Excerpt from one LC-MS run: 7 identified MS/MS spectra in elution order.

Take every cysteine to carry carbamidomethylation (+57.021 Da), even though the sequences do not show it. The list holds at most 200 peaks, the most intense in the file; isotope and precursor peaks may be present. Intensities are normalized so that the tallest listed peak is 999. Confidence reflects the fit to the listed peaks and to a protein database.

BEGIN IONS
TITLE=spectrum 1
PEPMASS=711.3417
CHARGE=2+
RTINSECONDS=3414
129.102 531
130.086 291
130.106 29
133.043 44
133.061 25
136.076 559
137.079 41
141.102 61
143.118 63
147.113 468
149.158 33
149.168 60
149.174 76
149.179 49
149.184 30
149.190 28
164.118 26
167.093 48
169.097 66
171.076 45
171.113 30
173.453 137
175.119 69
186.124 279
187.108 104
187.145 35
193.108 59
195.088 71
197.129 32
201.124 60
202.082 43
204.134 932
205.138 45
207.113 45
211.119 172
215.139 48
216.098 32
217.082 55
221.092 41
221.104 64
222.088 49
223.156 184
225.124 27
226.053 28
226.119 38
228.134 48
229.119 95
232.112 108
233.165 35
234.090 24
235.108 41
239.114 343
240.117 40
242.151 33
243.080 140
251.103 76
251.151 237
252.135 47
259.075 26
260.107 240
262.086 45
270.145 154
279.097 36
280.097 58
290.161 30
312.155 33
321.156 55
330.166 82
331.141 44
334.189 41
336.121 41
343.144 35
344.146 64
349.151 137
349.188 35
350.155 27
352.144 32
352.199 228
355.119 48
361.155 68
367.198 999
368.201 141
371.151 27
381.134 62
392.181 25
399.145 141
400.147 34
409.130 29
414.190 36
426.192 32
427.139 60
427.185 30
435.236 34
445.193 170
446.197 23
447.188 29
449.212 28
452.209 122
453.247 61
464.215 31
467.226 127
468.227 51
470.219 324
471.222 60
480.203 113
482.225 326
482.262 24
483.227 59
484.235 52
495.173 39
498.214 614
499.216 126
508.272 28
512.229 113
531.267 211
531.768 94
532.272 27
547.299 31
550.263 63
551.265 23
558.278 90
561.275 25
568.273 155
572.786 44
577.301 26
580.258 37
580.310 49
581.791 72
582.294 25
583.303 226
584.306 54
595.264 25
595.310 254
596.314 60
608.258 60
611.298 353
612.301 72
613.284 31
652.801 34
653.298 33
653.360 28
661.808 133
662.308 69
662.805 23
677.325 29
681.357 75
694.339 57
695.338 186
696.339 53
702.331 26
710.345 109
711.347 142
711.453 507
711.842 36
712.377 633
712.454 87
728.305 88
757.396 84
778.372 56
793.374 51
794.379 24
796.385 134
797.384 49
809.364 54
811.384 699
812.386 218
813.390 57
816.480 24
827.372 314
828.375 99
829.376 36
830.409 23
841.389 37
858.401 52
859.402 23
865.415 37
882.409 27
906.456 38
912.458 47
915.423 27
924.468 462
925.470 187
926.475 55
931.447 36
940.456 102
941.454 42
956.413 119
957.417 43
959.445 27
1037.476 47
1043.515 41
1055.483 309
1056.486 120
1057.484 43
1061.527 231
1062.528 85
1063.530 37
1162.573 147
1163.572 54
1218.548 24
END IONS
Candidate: VCTHITDIDYGK (99%)
Elemental formula: C61H96N16O21S
Matched intensity: 71%
Precursor neutral mass: 1420.669 Da
Residues the ladder does not order: T6-D7
Ion assignments:
ion	m/z
y1-H2O	129.102
y1-NH3	130.086
y1-H2O M+1	130.106
Imm-C(cam)	133.043
Imm-Y	136.076
Imm-Y M+1	137.079
y1	147.113
y2-H2O	186.124
y2-NH3	187.108
int(IT-CO)	187.145
int(IT-H2O)	197.129
int(DI-CO)	201.124
y2	204.134
y2 M+1	205.138
int(TH-CO)	211.119
int(IT)	215.139
int(TD)	217.082
int(YG)	221.092
int(TH-H2O)	221.104
int(HI-CO)	223.156
int(DI)	229.119
a2	232.112
int(CT-CO)	234.090
int(TH)	239.114
int(TH) M+1	240.117
int(DY-CO)	251.103
int(HI)	251.151
b2	260.107
int(CT)	262.086
int(DY)	279.097
int(ITD-H2O)	312.155
int(ITD)	330.166
int(THI-H2O)	334.189
int(DYG)	336.121
b3-H2O	343.144
int(DID)	344.146
y3-H2O	349.188
int(THI)	352.199
b3	361.155
y3	367.198
y3 M+1	368.201
int(CTH-H2O)	381.134
int(IDY)	392.181
int(CTH)	399.145
int(CTH) M+1	400.147
b7 2+	414.190
int(TDID)	445.193
int(TDID) M+1	446.197
int(THIT)	453.247
y4-H2O	464.215
int(HITD)	467.226
int(HITD) M+1	468.227
a4	470.219
a4 M+1	471.222
b4-H2O	480.203
y4	482.225
y4 M+1	483.227
b4	498.214
b4 M+1	499.216
int(CTHI)	512.229
y9 2+	531.267
y9 2+ M+1	531.768
y9 2+ M+2	532.272
y10-H2O 2+	572.786
y5-H2O	577.301
y10 2+	581.791
y10 2+ M+1	582.294
a5	583.303
a5 M+1	584.306
y5	595.310
y5 M+1	596.314
b5	611.298
b5 M+1	612.301
y11-H2O 2+	652.801
y11-H2O 2+ M+1	653.298
y11 2+	661.808
y11 2+ M+1	662.308
y11 2+ M+2	662.805
b6-H2O	694.339
precursor-H2O 2+	702.331
y7-H2O	793.374
y7-H2O M+1	794.379
b7-H2O	809.364
y7	811.384
y7 M+1	812.386
y7 M+2	813.390
b7	827.372
b7 M+1	828.375
b7 M+2	829.376
y8-H2O	906.456
a8	912.458
y8	924.468
y8 M+1	925.470
y8 M+2	926.475
b8	940.456
b8 M+1	941.454
b9-H2O	1037.476
y9-H2O	1043.515
b9	1055.483
b9 M+1	1056.486
b9 M+2	1057.484
y9	1061.527
y9 M+1	1062.528
y9 M+2	1063.530
y10	1162.573
y10 M+1	1163.572
b10	1218.548

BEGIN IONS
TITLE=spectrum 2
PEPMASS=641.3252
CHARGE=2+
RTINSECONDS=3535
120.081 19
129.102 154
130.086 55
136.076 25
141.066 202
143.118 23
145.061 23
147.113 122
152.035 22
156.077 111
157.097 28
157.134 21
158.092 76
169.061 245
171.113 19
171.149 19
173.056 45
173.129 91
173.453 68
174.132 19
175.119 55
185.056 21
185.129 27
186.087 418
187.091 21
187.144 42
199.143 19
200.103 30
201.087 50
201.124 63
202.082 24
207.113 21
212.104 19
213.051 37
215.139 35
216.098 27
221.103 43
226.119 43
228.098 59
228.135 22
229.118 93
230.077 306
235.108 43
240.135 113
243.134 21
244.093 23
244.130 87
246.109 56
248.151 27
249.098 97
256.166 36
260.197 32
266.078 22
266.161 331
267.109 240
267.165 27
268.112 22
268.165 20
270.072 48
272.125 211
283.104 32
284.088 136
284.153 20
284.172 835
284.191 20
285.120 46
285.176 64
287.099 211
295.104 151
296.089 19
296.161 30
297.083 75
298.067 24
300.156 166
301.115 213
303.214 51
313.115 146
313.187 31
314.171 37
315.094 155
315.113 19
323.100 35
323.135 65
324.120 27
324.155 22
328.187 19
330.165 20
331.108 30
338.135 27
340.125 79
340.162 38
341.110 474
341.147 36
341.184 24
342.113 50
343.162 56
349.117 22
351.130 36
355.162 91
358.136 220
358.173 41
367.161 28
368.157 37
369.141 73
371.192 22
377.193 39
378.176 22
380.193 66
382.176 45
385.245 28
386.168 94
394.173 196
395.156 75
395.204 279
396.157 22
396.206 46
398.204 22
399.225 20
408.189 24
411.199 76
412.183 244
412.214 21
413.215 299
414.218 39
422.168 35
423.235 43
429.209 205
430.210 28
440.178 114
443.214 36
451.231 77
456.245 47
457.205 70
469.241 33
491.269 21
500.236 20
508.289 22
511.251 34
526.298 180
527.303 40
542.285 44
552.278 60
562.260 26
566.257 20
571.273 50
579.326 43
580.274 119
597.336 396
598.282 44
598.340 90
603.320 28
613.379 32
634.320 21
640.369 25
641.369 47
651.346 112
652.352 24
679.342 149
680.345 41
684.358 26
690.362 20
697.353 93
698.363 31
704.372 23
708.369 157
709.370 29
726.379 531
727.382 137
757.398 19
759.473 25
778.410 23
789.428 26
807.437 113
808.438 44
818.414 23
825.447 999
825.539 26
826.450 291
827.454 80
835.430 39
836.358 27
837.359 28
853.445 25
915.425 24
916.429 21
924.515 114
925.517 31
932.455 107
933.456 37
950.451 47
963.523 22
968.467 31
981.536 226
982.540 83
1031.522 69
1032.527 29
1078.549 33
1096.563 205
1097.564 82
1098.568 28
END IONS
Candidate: ANDGVVEAIEHK (99%)
Elemental formula: C54H88N16O20
Matched intensity: 66%
Precursor neutral mass: 1280.636 Da
Residues the ladder does not order: A1-N2
Ion assignments:
ion	m/z
y1-H2O	129.102
y1-NH3	130.086
int(DG-CO)	145.061
y1	147.113
int(GV)	157.097
int(AI-CO)	157.134
a2	158.092
b2-NH3	169.061
int(VV-CO)	171.149
int(DG)	173.056
int(AI)	185.129
b2	186.087
b2 M+1	187.091
int(VV)	199.143
int(EA)	201.087
int(VE-CO)	201.124
int(ND-CO)	202.082
int(IE-CO)	215.139
int(VE)	229.118
int(ND)	230.077
int(IE)	243.134
int(EH-H2O)	249.098
int(GVV)	256.166
y2-H2O	266.161
int(EH)	267.109
y2-H2O M+1	267.165
int(EH) M+1	268.112
int(DGV)	272.125
b3-H2O	283.104
b3-NH3	284.088
y2	284.172
y2 M+1	285.176
int(NDG)	287.099
int(EAI-H2O)	296.161
int(VEA)	300.156
b3	301.115
int(EAI)	314.171
int(VVE)	328.187
b4-H2O	340.125
b4-NH3	341.110
b4-NH3 M+1	342.113
b4	358.136
int(DGVV)	371.192
int(IEH)	380.193
int(NDGV)	386.168
y3-H2O	395.204
y3-H2O M+1	396.206
int(VVEA)	399.225
y3	413.215
y3 M+1	414.218
a5	429.209
a5 M+1	430.210
b5-NH3	440.178
int(EAIE)	443.214
int(AIEH)	451.231
b5	457.205
y9 2+	491.269
y4-H2O	508.289
y4	526.298
y4 M+1	527.303
y5-H2O	579.326
y5	597.336
y5 M+1	598.340
y6-H2O	708.369
y6-H2O M+1	709.370
y6	726.379
y6 M+1	727.382
y7-H2O	807.437
y7-H2O M+1	808.438
y7	825.447
y7 M+1	826.450
y7 M+2	827.454
y8	924.515
y8 M+1	925.517
y9-H2O	963.523
y9	981.536
y9 M+1	982.540
y10-H2O	1078.549
y10	1096.563
y10 M+1	1097.564
y10 M+2	1098.568

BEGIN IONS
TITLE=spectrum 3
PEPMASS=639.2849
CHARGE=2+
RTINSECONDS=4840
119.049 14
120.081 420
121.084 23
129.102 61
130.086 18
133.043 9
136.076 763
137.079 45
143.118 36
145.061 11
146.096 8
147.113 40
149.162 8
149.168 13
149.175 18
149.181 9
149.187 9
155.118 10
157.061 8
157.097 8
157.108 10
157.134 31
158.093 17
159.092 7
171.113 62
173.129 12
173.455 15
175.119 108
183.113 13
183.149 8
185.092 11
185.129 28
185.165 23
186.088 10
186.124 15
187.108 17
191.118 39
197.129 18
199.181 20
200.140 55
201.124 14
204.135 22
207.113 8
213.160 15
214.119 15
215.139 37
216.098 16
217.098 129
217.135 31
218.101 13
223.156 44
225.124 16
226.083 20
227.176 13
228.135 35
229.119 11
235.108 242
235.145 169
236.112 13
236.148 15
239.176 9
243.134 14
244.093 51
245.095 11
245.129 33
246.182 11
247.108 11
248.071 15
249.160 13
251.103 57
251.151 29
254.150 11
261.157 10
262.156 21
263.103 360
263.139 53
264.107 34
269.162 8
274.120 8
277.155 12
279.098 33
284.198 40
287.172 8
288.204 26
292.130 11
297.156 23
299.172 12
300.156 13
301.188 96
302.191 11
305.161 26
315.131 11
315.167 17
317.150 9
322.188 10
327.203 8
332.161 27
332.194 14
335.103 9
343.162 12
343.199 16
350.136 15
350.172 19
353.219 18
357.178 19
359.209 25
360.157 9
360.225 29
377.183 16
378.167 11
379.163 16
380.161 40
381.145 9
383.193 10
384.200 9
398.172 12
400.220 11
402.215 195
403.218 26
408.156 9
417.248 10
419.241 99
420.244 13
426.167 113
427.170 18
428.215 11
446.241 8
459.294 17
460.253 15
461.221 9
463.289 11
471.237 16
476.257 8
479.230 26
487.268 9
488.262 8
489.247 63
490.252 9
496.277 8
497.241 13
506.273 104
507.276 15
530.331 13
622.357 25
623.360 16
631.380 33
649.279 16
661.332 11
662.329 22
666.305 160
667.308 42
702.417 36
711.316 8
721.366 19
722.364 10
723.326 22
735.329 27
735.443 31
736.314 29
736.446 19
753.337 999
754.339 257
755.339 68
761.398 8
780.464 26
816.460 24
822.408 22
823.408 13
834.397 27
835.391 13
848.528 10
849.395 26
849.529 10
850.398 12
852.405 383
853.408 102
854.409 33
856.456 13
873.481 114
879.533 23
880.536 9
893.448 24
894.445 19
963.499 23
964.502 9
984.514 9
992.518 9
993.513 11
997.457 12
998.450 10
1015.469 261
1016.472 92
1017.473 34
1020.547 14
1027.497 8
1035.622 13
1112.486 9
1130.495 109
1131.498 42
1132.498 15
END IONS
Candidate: FDYVSCSPFR (99%)
Elemental formula: C58H80N14O17S
Matched intensity: 69%
Precursor neutral mass: 1276.555 Da
Residues the ladder does not order: none
Ion assignments:
ion	m/z
Imm-F	120.081
Imm-F M+1	121.084
Imm-C(cam)	133.043
Imm-Y	136.076
Imm-Y M+1	137.079
int(SP-CO)	157.097
y1-H2O	157.108
y1-NH3	158.093
y1	175.119
int(SP)	185.092
int(VS)	187.108
int(PF-CO)	217.135
a2	235.108
int(YV-CO)	235.145
a2 M+1	236.112
int(YV-CO) M+1	236.148
int(PF)	245.129
int(SC)	248.071
int(DY-CO)	251.103
b2	263.103
int(YV)	263.139
b2 M+1	264.107
int(DY)	279.098
y2-NH3	305.161
y2	322.188
int(SPF)	332.161
int(SCS)	335.103
int(YVS)	350.172
int(DYV)	378.167
a3	398.172
y3-NH3	402.215
y3-NH3 M+1	403.218
b3-H2O	408.156
y3	419.241
y3 M+1	420.244
b3	426.167
b3 M+1	427.170
y4-H2O	488.262
y4-NH3	489.247
y4-NH3 M+1	490.252
y4	506.273
y4 M+1	507.276
y5-NH3	649.279
y5	666.305
y5 M+1	667.308
y6-H2O	735.329
y6-NH3	736.314
y6	753.337
y6 M+1	754.339
y6 M+2	755.339
y7-H2O	834.397
y7	852.405
y7 M+1	853.408
y7 M+2	854.409
y8-H2O	997.457
y8	1015.469
y8 M+1	1016.472
y8 M+2	1017.473
y9-H2O	1112.486
y9	1130.495
y9 M+1	1131.498
y9 M+2	1132.498

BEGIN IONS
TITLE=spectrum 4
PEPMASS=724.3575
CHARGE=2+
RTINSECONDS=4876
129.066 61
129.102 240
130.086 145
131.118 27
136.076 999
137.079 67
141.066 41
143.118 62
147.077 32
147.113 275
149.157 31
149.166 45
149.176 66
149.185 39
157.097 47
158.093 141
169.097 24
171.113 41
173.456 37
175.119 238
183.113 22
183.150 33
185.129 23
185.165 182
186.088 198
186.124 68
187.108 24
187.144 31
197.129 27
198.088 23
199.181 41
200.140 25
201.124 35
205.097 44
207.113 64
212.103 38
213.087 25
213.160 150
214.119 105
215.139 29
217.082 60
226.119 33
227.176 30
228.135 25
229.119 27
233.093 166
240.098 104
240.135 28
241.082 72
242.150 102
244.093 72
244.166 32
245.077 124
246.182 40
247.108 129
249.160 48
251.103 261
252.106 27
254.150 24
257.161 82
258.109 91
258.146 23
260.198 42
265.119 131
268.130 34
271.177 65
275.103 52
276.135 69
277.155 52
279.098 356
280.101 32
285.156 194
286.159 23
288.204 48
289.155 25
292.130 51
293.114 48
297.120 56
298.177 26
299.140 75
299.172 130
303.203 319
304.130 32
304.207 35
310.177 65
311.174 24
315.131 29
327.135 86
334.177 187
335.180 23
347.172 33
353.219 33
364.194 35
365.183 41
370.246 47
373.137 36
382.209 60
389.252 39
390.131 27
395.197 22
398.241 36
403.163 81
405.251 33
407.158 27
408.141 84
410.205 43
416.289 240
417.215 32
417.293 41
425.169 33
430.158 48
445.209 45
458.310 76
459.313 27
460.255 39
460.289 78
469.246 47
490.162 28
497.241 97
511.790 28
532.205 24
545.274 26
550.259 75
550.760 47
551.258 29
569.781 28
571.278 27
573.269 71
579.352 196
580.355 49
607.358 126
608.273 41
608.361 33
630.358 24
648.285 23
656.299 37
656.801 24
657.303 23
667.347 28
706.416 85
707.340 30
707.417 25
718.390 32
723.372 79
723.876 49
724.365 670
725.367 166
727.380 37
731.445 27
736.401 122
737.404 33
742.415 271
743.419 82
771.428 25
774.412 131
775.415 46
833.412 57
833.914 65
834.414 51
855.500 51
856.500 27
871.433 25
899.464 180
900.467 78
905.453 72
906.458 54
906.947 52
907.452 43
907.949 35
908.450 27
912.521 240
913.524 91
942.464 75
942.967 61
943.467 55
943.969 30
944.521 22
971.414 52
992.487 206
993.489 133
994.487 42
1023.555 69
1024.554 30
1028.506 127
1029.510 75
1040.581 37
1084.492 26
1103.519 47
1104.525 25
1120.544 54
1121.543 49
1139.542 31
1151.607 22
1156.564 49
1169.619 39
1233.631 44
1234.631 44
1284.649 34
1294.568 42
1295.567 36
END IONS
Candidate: YDEQGIYYIGVK (99%)
Elemental formula: C68H98N14O21
Matched intensity: 38%
Precursor neutral mass: 1446.700 Da
Residues the ladder does not order: none
Ion assignments:
ion	m/z
y1-H2O	129.102
y1-NH3	130.086
Imm-Y	136.076
Imm-Y M+1	137.079
y1	147.113
y2	246.182
a2	251.103
a2 M+1	252.106
b2	279.098
b2 M+1	280.101
int(EQG-H2O)	297.120
int(QGI)	299.172
y3	303.203
y3 M+1	304.207
int(EQG)	315.131
int(GIY)	334.177
int(GIY) M+1	335.180
int(DEQ)	373.137
b3-H2O	390.131
b3	408.141
y4	416.289
y4 M+1	417.293
int(DEQG)	430.158
int(GIYY)	497.241
y5	579.352
y5 M+1	580.355
precursor 2+	724.365
y6	742.415
y6 M+1	743.419
y7	855.500
y7 M+1	856.500
y8	912.521
y8 M+1	913.524
y9-NH3	1023.555
y9-NH3 M+1	1024.554
y9	1040.581
y10-H2O	1151.607
y10	1169.619
y11	1284.649

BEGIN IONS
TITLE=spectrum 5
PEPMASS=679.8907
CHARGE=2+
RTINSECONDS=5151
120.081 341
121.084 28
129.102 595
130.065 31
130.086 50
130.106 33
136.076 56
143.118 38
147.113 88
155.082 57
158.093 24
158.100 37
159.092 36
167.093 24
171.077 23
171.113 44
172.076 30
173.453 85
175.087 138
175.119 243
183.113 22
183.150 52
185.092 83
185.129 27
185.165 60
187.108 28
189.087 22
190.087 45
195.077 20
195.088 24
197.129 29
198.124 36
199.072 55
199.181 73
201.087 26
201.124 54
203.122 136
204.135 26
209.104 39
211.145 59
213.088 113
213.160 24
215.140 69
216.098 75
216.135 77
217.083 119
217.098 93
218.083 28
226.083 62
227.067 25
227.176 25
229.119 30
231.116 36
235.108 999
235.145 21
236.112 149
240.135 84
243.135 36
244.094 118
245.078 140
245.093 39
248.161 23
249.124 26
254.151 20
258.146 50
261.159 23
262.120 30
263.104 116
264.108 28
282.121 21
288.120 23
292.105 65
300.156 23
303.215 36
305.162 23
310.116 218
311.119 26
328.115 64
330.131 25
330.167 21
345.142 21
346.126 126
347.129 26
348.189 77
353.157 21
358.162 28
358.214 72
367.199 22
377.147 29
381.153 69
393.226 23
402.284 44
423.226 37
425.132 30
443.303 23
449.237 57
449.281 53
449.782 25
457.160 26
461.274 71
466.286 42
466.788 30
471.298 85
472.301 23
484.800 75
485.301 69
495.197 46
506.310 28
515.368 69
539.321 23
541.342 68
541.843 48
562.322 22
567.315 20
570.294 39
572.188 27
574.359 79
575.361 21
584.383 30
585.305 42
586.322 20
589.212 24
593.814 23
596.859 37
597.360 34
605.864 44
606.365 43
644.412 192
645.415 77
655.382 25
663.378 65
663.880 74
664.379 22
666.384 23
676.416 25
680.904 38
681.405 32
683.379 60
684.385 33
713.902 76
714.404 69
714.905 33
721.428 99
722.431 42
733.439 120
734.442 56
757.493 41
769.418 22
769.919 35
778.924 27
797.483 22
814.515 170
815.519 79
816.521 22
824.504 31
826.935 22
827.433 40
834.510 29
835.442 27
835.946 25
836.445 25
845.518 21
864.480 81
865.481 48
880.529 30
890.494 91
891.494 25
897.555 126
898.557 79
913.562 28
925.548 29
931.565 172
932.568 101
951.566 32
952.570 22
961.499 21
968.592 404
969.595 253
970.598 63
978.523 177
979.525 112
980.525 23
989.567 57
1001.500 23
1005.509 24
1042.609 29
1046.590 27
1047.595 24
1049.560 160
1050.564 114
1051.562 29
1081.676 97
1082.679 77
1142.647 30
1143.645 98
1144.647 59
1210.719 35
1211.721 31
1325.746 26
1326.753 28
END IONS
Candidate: SKPDPLFLIGSGK (90%)
Elemental formula: C63H103N15O18
Matched intensity: 18%
Precursor neutral mass: 1357.767 Da
Residues the ladder does not order: S1-K2, G10-S11
Ion assignments:
ion	m/z
Imm-F	120.081
Imm-F M+1	121.084
y1-H2O	129.102
y1-NH3	130.086
y1-H2O M+1	130.106
y1	147.113
y2-NH3	187.108
b2-H2O	198.124
y2	204.135
b2	216.135
y4	348.189
y5	461.274
y9 2+	466.286
y9 2+ M+1	466.788
y6	574.359
y6 M+1	575.361
y7	721.428
y7 M+1	722.431
y8	834.510
y9-H2O	913.562
y9	931.565
y9 M+1	932.568
y10	1046.590
y10 M+1	1047.595
y11	1143.645
y11 M+1	1144.647

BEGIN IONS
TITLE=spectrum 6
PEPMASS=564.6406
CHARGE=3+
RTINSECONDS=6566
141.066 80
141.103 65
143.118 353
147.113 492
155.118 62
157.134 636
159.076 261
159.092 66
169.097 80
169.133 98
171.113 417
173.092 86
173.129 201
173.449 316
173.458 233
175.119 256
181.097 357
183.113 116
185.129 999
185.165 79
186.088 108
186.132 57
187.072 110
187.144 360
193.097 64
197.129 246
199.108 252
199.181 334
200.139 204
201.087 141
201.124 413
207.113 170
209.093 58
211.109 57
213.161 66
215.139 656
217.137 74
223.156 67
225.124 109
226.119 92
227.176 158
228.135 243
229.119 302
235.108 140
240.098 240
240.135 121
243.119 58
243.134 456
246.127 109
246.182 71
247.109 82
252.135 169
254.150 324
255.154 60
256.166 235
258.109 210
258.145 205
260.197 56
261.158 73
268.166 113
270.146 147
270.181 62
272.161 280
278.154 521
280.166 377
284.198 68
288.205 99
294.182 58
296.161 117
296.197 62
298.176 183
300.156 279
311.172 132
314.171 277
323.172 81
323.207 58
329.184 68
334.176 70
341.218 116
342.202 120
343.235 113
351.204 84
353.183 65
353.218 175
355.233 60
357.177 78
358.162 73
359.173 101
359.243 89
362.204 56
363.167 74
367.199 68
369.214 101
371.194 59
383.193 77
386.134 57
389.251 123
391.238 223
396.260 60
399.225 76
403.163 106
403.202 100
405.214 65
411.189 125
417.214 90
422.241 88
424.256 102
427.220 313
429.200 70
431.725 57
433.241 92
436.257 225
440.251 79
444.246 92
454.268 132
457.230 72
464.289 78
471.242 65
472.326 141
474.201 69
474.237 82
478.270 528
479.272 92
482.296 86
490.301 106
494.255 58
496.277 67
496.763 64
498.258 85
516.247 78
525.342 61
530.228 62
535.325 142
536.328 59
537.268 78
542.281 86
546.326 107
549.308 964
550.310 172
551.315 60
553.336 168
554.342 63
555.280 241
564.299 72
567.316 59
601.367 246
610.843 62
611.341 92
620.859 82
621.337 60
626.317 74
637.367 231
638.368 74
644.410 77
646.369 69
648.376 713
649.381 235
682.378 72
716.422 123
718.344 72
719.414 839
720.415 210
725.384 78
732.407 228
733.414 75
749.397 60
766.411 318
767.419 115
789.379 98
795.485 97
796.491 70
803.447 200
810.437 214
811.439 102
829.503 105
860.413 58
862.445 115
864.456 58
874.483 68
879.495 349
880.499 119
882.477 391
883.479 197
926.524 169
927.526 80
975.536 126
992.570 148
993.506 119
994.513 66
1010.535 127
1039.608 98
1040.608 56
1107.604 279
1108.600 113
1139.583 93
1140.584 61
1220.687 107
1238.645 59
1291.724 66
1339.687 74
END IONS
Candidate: LAAPTVEQYAVASLMK (99%)
Elemental formula: C76H126N18O23S
Matched intensity: 41%
Precursor neutral mass: 1690.900 Da
Residues the ladder does not order: L1-A2
Ion assignments:
ion	m/z
y1	147.113
a2	157.134
b2	185.129
b2 M+1	186.132
int(AAP)	240.135
int(APT-H2O)	252.135
int(ASL-H2O)	254.150
int(ASL-H2O) M+1	255.154
b3	256.166
int(VAS)	258.145
int(APT)	270.146
int(ASL)	272.161
y2	278.154
int(PTV-H2O)	280.166
int(PTV)	298.176
int(AVAS)	329.184
int(YAV)	334.176
y7-H2O 2+	351.204
b4	353.218
int(VEQ)	357.177
int(QYA)	363.167
int(APTV)	369.214
y3	391.238
int(ASLM)	403.202
int(YAVA)	405.214
int(PTVE)	427.220
b5-H2O	436.257
b5	454.268
y4	478.270
y4 M+1	479.272
y9-H2O 2+	496.763
a6	525.342
b6-H2O	535.325
b6-H2O M+1	536.328
y5	549.308
y5 M+1	550.310
y5 M+2	551.315
b6	553.336
b6 M+1	554.342
int(PTVEQ)	555.280
y6	648.376
y6 M+1	649.381
b7	682.378
int(PTVEQY)	718.344
y7	719.414
y7 M+1	720.415
b8	810.437
b8 M+1	811.439
y8	882.477
y8 M+1	883.479
y9-NH3	993.506
y9-NH3 M+1	994.513
y9	1010.535
y10	1139.583
y10 M+1	1140.584
y11	1238.645
y12	1339.687

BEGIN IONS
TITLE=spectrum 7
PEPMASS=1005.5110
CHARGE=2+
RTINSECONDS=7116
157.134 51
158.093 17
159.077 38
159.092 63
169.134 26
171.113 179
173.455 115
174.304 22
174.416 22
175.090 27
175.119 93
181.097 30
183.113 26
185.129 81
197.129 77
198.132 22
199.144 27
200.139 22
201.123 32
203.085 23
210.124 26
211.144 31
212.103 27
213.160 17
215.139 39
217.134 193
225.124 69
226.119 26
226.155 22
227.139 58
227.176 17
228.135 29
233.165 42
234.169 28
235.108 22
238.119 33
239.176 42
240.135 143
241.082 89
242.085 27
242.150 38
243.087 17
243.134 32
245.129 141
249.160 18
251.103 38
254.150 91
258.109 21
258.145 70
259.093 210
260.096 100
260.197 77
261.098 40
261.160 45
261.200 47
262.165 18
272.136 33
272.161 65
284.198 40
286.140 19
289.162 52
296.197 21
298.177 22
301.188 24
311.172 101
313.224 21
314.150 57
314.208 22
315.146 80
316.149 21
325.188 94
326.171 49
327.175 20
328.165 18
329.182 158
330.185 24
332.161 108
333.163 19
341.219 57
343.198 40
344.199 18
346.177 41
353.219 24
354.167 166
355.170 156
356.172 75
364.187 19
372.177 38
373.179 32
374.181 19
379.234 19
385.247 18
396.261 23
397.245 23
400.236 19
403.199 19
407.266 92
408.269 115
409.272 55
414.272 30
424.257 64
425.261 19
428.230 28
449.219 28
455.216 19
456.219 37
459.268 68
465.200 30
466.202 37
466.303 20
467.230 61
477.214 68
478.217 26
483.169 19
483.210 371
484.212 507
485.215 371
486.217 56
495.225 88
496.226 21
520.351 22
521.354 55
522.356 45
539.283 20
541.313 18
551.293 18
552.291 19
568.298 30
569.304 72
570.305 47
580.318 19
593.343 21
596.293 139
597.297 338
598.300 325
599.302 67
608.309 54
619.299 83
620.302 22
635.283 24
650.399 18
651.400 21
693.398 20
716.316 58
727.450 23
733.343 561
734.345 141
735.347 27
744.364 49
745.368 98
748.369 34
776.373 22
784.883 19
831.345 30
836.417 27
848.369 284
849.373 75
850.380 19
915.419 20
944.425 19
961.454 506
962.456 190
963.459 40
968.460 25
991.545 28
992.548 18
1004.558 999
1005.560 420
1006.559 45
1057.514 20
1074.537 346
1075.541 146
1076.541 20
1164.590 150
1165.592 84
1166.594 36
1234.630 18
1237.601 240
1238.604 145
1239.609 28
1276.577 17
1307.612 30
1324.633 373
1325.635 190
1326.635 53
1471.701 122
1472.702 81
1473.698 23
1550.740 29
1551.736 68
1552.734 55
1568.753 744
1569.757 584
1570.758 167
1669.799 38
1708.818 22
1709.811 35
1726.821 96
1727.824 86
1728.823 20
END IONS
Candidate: VAIGTPFSYILDNCGINR (99%)
Elemental formula: C89H140N24O27S
Matched intensity: 47%
Precursor neutral mass: 2009.007 Da
Residues the ladder does not order: V1-A2, G15-I16
Ion assignments:
ion	m/z
int(AI-CO)	157.134
y1-NH3	158.093
int(GT)	159.077
b2	171.113
y1	175.119
int(AI)	185.129
int(IN-CO)	200.139
int(PF-CO)	217.134
int(IL)	227.176
int(IN)	228.135
int(FS)	235.108
int(AIG)	242.150
int(PF)	245.129
int(SY)	251.103
int(IGT-H2O)	254.150
y2-NH3	272.136
int(IGT)	272.161
b3	284.198
y2	289.162
a4	313.224
int(PFS-H2O)	314.150
int(TPF-H2O)	328.165
int(PFS)	332.161
int(PFS) M+1	333.163
b4	341.219
int(AIGT)	343.198
int(AIGT) M+1	344.199
int(TPF)	346.177
int(SYI)	364.187
int(GTPF)	403.199
b5-H2O	424.257
b5-H2O M+1	425.261
y4	459.268
int(PFSY)	495.225
int(PFSY) M+1	496.226
int(PFSYI)	608.309
y5	619.299
y5 M+1	620.302
y6-NH3	716.316
y6	733.343
y6 M+1	734.345
y6 M+2	735.347
y13-NH3 2+	776.373
y13 2+	784.883
y7-NH3	831.345
y7	848.369
y7 M+1	849.373
y7 M+2	850.380
y8-NH3	944.425
y8	961.454
y8 M+1	962.456
y8 M+2	963.459
y9-NH3	1057.514
y9	1074.537
y9 M+1	1075.541
y9 M+2	1076.541
y10	1237.601
y10 M+1	1238.604
y10 M+2	1239.609
y11-NH3	1307.612
y11	1324.633
y11 M+1	1325.635
y11 M+2	1326.635
y12	1471.701
y12 M+1	1472.702
y12 M+2	1473.698
y13-H2O	1550.740
y13	1568.753
y13 M+1	1569.757
y13 M+2	1570.758
y14	1669.799
y15-H2O	1708.818
y15-NH3	1709.811
y15	1726.821
y15 M+1	1727.824
y15 M+2	1728.823

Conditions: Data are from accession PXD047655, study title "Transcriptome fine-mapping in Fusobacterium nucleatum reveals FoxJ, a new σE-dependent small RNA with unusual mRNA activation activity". Species: Fusobacterium nucleatum subsp. nucleatum ATCC 23726. Sample conditions: strain: ATCC 23726; material: cells; genome: NZ_CP028109.1. Protease for the digest: trypsin. Measured on Orbitrap Fusion (HCD).